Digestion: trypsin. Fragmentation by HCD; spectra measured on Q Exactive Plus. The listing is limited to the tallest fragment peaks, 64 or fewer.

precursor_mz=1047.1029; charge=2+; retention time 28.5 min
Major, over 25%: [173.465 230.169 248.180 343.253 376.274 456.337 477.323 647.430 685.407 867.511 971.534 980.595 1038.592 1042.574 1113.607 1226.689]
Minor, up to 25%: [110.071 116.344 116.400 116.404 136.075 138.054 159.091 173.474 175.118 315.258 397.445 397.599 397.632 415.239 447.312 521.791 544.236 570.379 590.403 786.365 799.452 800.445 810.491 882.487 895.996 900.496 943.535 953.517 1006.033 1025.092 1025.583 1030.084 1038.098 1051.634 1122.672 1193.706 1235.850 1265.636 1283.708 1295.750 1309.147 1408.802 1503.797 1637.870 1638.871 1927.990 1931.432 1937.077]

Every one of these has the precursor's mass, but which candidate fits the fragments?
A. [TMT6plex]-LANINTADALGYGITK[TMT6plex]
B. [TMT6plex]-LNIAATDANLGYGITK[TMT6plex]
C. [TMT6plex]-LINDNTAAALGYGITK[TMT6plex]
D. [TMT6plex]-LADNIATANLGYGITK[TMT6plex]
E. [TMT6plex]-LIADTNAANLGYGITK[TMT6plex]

Answer C: [TMT6plex]-LINDNTAAALGYGITK[TMT6plex]. Totals of matched b and y ions: 14 for A, 13 for B, 24 for C, 12 for D and 14 for E.

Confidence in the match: 99%
Peak labels:
immonium Y	136.075
whole tag	230.169
a1	315.258
b1	343.253
y1	376.274
b2	456.337
y2	477.323
b3	570.379
y3	590.403
y4	647.430
b4	685.407
b5	799.452
y5	810.491
y6	867.511
b6-H2O	882.487
b6	900.496
a7	943.535
b7-H2O	953.517
b7	971.534
y7	980.595
precursor-H2O++	1038.098
precursor-NH3++	1038.592
b8	1042.574
y8	1051.634
b9	1113.607
y9	1122.672
y10	1193.706
b10	1226.689
b11	1283.708
y12	1408.802
b13	1503.797
y14	1637.870
y14 iso1	1638.871